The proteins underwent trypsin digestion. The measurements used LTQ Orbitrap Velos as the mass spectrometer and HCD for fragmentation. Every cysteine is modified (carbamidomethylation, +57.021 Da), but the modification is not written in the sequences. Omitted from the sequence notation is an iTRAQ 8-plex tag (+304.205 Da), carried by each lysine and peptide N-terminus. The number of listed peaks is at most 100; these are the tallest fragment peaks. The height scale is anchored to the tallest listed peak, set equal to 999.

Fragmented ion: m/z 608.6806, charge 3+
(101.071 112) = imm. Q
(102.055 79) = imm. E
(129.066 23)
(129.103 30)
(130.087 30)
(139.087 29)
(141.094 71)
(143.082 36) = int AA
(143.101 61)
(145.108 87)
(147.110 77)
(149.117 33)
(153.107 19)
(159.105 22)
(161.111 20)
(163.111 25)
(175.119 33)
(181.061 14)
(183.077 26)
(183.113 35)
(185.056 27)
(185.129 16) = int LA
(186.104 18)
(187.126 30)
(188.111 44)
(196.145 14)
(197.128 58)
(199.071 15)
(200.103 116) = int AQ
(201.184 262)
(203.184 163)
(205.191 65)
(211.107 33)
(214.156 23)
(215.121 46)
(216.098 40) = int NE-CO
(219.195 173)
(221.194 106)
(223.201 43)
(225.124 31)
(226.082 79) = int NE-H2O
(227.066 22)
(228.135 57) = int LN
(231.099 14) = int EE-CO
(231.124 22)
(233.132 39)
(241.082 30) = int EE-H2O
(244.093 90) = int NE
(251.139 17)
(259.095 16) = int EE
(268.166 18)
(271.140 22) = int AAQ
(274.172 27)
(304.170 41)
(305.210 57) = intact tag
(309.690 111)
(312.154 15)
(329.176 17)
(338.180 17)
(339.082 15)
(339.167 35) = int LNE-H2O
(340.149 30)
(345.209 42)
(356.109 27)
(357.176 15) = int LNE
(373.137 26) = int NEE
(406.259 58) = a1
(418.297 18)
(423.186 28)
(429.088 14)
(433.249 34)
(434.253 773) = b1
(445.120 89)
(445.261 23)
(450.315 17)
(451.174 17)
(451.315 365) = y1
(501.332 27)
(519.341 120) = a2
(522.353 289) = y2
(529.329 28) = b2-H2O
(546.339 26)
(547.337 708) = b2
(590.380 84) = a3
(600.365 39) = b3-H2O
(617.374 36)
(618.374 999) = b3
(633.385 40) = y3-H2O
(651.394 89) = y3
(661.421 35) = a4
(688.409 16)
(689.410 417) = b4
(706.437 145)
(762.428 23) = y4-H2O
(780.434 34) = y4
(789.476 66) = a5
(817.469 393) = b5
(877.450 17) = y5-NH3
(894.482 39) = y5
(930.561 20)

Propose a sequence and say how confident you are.
ELAAQLNEEAK
Reliability: very strong, 99%
Also possible: -

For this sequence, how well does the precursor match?
Using the theoretical m/z of 608.6823, one obtains an error of -2.8 ppm.

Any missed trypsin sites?
No site was missed.

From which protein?
FACT complex subunit (Supt16h, D4A4J0, Rattus norvegicus), residues 480 to 490.